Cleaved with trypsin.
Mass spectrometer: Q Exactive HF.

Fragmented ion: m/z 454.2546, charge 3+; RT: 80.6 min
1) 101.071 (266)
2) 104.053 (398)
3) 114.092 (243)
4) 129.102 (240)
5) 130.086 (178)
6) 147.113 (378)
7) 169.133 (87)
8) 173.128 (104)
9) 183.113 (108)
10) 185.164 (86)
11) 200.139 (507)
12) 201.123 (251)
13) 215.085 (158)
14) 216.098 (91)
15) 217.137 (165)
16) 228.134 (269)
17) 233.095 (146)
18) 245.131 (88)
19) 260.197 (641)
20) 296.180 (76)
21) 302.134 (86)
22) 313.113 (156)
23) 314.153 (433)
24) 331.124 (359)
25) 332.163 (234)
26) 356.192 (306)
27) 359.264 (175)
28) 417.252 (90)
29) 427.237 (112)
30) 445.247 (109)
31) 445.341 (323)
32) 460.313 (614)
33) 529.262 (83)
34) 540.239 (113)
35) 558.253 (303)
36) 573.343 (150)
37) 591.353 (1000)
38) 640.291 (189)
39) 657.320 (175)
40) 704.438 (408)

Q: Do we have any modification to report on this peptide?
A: The answer is no.

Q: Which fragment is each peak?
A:
101.071 → immonium Q
104.053 → immonium M
129.102 → y1-18
130.086 → y1-17
147.113 → y1
173.128 → internal TV-28
183.113 → internal TV-18
200.139 → a2
201.123 → internal TV
215.085 → internal MT-18
216.098 → internal QS
217.137 → internal LM-28
228.134 → b2
233.095 → internal MT
245.131 → internal LM
260.197 → y2
296.180 → y5(2+)
302.134 → internal SDV
313.113 → internal QSD-18
314.153 → internal MTV-18
331.124 → internal QSD
332.163 → internal MTV
356.192 → b3
359.264 → y3
445.247 → internal VLMT
460.313 → y4
540.239 → b5-18
558.253 → b5
573.343 → y5-18
591.353 → y5
640.291 → b6-17
657.320 → b6
704.438 → y6

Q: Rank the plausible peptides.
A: NLQSDVLMTVIK
Match probability: 0.99
Could also be: none close

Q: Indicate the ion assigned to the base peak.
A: That peak, m/z 591.353, is y5: the last 5 residues (MTVIK), charge 1+.